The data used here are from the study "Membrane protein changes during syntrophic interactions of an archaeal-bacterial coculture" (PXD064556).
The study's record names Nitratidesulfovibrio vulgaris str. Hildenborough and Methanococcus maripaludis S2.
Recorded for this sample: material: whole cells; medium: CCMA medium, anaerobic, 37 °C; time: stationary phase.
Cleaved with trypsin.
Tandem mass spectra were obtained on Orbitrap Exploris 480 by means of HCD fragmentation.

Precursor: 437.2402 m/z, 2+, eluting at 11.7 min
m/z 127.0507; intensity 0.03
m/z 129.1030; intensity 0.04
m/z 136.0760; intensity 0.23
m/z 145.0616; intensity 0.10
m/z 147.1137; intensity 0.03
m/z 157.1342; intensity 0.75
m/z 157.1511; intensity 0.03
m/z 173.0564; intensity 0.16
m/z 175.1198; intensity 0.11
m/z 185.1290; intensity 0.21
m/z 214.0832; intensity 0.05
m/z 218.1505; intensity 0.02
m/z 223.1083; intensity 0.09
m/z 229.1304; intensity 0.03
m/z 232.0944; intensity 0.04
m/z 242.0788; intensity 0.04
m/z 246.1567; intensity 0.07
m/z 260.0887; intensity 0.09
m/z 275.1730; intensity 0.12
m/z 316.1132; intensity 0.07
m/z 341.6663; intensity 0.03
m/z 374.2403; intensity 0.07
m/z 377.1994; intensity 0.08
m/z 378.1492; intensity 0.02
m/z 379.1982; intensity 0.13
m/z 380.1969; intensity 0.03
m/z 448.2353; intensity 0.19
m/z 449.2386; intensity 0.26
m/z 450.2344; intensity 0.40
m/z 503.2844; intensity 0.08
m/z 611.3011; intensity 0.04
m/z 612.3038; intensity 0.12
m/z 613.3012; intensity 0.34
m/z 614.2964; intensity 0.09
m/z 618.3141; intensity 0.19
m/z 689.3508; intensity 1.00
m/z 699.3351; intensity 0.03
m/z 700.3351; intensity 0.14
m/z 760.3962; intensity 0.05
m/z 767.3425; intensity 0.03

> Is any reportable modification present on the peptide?
No modification to report.

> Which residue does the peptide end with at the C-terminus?
K = lysine.

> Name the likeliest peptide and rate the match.
AIADEVGAK
Confidence in the match: 0.99

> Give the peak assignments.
{"147.1137": "y(1)", "218.1505": "y(2)", "275.1730": "y(3)", "374.2403": "y(4)", "503.2844": "y(5)", "618.3141": "y(6)", "689.3508": "y(7)", "185.1290": "b(2)", "129.1030": "y(1)-H2O", "157.1342": "a(2)", "316.1132": "internal ADE"}
Probable co-eluting peptide: DGSYAMAR (2+, m/z 435.69): b(2) 173.0564, y(1) 175.1198, y(2) 246.1567, b(3) 260.0887, y(3) 377.1994, y(4) 448.2353, y(5) 611.3011